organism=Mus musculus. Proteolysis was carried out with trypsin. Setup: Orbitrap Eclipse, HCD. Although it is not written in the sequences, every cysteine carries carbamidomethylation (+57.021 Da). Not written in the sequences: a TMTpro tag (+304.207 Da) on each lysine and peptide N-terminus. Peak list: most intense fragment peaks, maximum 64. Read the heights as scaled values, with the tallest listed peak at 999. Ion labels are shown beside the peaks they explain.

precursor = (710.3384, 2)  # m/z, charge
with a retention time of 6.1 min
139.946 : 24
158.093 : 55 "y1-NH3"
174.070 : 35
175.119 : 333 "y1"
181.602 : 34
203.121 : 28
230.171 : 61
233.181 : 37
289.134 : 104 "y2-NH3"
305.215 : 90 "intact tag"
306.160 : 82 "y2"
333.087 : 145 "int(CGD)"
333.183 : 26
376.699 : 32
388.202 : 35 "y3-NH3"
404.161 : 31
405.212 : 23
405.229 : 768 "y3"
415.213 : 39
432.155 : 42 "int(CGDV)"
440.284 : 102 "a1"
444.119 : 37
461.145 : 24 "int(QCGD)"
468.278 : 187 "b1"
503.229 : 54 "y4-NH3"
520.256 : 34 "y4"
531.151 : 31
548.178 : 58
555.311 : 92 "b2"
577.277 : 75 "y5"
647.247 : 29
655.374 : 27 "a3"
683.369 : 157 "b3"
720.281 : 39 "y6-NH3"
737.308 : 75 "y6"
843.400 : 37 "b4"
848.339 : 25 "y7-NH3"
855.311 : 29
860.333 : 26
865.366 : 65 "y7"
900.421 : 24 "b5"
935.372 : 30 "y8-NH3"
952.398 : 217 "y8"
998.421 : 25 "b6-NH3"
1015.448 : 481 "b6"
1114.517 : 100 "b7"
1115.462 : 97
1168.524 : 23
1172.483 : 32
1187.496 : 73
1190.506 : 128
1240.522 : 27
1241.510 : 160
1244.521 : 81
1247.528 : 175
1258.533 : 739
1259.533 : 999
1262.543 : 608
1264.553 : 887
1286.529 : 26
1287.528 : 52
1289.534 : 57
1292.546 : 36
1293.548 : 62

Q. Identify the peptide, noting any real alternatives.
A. {"YSQCGDVMR": 0.99}

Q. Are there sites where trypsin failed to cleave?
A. None present.

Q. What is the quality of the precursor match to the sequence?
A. The calculated m/z comes out at 710.3376, for an error of +1.1 ppm.